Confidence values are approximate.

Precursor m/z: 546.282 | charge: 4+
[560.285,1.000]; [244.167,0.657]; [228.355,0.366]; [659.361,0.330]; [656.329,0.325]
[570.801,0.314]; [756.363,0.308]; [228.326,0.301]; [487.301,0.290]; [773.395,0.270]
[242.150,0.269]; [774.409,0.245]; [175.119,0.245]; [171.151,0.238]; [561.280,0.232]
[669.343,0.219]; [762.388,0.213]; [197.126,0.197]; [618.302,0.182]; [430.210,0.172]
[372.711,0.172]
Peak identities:
244.167	y2 +PK
560.285	y5 +GC[+57.0215]V
659.361	y6 +V
773.395	y7 +N
242.150	b3 +AAV
762.388	b15++
756.363	y7-NH3
Best match: AAVVESHKLGGTC[+57.0215]VNVGC[+57.0215]VPK [highly likely, 90%]
PTMs: carbamidomethylation on C13 and carbamidomethylation on C18
Calculated monoisotopic mass: 2181.1034 Da
Backbone bonds with an ion: 5 of 20
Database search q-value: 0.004
Protein match: Glutathione reductase, mitochondrial (Gsr, P47791)

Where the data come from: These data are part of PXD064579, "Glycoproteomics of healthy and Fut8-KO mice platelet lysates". The sample derives from Mus musculus. The study checks by N-glycoproteomics whether knocking out Fut8, the enzyme that adds core fucose, removes core fucosylation from mouse platelet proteins. Platelet lysates from healthy wild-type mice (n = 3) and Fut8 knockout mice (n = 3) were compared. Platelet lysate proteins reduced, alkylated, trypsin digested, desalted on R3-C18 SPE, glycopeptides enriched by ZIC-HILIC-C8 SPE; nanoLC C18 75 min gradient, Orbitrap Exploris 480 positive mode DDA top10 HCD. Recorded for this sample: material: platelet lysate; extract: HILIC glycopeptide enrichment of tryptic peptides. The peptides result from digestion with trypsin. Fragment spectra were generated by HCD and measured on Orbitrap Exploris 480.